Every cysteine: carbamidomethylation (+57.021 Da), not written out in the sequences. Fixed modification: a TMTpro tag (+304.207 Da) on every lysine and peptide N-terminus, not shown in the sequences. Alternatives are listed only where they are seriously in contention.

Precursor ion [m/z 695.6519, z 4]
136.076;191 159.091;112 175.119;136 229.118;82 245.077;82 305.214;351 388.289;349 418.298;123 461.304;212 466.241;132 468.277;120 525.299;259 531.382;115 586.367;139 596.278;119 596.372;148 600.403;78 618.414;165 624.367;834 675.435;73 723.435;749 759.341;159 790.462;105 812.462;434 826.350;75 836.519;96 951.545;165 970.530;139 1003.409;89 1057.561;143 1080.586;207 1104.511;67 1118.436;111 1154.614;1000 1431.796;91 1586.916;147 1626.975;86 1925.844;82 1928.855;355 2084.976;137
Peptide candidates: {"YGVVLDEIKPSSAPELQAVR": "confident, 99%"}
Mods: only the fixed ones
Elemental formula: C113[13C]14H209N27[15N]4O37
Theoretical neutral mass: 2778.5777 Da
Matched intensity: 68%
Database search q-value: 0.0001
Protein: Coatomer subunit epsilon (Cope, O89079)
Position in protein: 66-85
Neutral mass: 2778.578 Da
Order not fixed by the main ion series: S12-A13, P14-E15, L16-V19
Assigned peaks: imm. Y (136.08), y1 (175.12), internal LD (229.12), internal DE (245.08), tag ion (305.21), b1 (468.28), b2 (525.30), y5 (586.37), a3 (596.37), b3 (624.37), internal EIK (675.44), b4 (723.44), internal DEIK (790.46), y7 (812.46), b5 (836.52), b6 (951.55), y9 (970.53), y10 (1057.56), b7 (1080.59), y11 (1154.61), y12 (1586.92)

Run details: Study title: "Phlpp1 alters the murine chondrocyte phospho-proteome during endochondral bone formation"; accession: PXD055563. The biological material was derived from Mus musculus. Sample details: material: chondrocytes; extract: total protein (unenriched); fraction: 07. Proteolytic enzyme: trypsin. The instrument used was Orbitrap Fusion Lumos.